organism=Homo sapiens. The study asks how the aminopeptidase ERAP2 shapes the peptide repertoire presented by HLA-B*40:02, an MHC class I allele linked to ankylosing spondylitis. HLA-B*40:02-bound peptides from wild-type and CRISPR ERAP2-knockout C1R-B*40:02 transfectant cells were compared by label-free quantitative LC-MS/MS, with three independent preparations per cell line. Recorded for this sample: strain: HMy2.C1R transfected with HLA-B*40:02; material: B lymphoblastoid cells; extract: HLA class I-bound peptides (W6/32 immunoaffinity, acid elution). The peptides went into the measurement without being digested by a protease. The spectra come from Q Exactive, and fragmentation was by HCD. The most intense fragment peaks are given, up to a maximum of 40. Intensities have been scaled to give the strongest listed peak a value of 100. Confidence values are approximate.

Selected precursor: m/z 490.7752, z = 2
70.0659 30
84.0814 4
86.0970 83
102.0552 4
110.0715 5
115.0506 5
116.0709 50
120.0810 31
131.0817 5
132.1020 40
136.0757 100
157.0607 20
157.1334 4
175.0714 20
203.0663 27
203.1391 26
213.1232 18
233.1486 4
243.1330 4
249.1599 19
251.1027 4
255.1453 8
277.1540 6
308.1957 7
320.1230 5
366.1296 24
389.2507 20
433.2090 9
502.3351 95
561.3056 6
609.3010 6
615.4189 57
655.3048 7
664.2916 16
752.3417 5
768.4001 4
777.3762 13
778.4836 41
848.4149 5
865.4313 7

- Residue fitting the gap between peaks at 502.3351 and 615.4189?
  The match is leucine or isoleucine (L/I): gap 113.0838, residue mass 113.0841.

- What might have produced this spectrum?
  SDYIIRTL [99%]

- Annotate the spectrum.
  86.0970: immonium L/I; 132.1020: y1; 136.0757: immonium Y; 175.0714: a2; 203.0663: b2; 233.1486: y2; 249.1599: YI-CO internal; 277.1540: YI internal; 366.1296: b3; 389.2507: y3; 502.3351: y4; 615.4189: y5; 778.4836: y6

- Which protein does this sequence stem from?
  Tyrosine-protein phosphatase non-receptor type 22 (PTPN22, Q9Y2R2), residues 167 to 174.

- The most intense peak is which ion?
  The identity of the m/z 136.0757 peak is immonium Y: the immonium ion of tyrosine.

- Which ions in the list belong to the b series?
  b2 and b3.